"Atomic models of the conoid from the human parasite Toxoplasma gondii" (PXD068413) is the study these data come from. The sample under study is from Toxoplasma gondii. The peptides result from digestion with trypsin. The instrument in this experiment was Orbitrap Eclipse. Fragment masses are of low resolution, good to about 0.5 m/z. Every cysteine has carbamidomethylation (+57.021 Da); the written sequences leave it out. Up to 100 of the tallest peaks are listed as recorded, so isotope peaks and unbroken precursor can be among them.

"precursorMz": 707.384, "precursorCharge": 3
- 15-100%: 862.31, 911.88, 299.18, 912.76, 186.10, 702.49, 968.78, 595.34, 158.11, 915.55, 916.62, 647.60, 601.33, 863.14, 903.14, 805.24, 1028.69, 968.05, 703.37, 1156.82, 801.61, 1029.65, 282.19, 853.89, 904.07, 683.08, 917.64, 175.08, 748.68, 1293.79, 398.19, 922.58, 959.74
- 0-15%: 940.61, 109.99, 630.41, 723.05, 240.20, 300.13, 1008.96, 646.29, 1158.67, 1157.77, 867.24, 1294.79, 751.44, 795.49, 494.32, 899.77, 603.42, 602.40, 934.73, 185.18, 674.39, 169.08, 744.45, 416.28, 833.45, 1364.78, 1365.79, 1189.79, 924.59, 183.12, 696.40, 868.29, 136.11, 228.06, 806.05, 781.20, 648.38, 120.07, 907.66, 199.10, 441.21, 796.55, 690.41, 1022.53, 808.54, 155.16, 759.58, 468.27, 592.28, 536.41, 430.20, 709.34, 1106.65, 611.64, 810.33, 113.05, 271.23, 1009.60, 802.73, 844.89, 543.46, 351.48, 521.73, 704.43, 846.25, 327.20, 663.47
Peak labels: 175.08 is y1 +R, 416.28 is y3 +QI, 601.33 is y5 +GQ, 702.49 is y6 +T, 801.61 is y7 +V, 915.55 is y8 +N, 1028.69 is y9 +L, 1156.82 is y10 +Q, 1293.79 is y11 +H, 647.60 is y11++, 1364.78 is y12 +A, 683.08 is y12++, 748.68 is y13++ +M, 805.24 is y14++ +L, 862.31 is y15++ +N, 911.88 is y16++ +V, 968.05 is y17++ +L, 186.10 is b2 +NA, 299.18 is b3 +L, 603.42 is b11++, 169.08 is b2-NH3, 282.19 is b3-NH3, 494.32 is b5-H2O, 158.11 is a2, 271.23 is a3 or y2-NH3, 398.19 is b4 or y3-H2O, 109.99 is imm(H), 602.40 is y5 isotope, 703.37 is y6 isotope, 802.73 is y7 isotope, 1029.65 is y9 isotope, 1157.77 is y10 isotope, 1294.79 is y11 isotope, 1365.79 is y12 isotope
Peptide: NALVNLMAHQLNVTGQQIR
Confidence in the match: 0.99
Mods: none
Intensity explained: 51%
Backbone bonds with an ion: 15 of 18
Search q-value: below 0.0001
From protein: non-specific serine/threonine protein kinase (CDPK6, S8EQY1)
Measured neutral mass: 2119.130 Da
Order not fixed by the main ion series: N1-A2, G15-Q16, Q17-I18